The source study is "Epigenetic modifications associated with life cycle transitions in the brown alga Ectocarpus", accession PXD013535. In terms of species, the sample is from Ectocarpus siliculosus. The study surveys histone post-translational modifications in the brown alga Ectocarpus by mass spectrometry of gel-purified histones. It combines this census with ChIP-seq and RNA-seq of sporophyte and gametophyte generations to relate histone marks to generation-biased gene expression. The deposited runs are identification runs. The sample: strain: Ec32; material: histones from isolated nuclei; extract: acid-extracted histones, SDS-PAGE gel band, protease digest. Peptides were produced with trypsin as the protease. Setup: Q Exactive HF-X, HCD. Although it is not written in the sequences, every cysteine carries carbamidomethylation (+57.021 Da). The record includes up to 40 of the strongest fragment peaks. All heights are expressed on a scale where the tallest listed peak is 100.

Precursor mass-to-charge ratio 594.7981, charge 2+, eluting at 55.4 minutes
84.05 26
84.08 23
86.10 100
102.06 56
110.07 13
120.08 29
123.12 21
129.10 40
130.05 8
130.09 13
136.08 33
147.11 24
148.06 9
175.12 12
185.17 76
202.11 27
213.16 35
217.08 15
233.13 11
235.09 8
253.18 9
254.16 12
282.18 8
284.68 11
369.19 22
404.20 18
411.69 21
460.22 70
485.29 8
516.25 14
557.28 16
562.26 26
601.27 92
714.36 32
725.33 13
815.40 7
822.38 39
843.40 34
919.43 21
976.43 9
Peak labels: imm(E-H2O) at 84.05, imm(L/I) at 86.10, imm(E) at 102.06, imm(H) at 110.07, imm(F) at 120.08, y1-H2O+ at 130.05, y1+ at 148.06, a2+ at 185.17, b2+ at 213.16, y2-H2O+ at 217.08, y2+ at 235.09, b3-H2O+ at 282.18, y9+ at 976.43
Putative IDs: {"VLSVGFHDVSE": "90%"}
PTMs: none; Elemental formula: C53H81N13O18; Intensity explained: 37%; Bonds covered: 3 of 10; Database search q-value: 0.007; Measured neutral mass: 1187.582 Da; Order taken from the database: V1-L2, S3-V9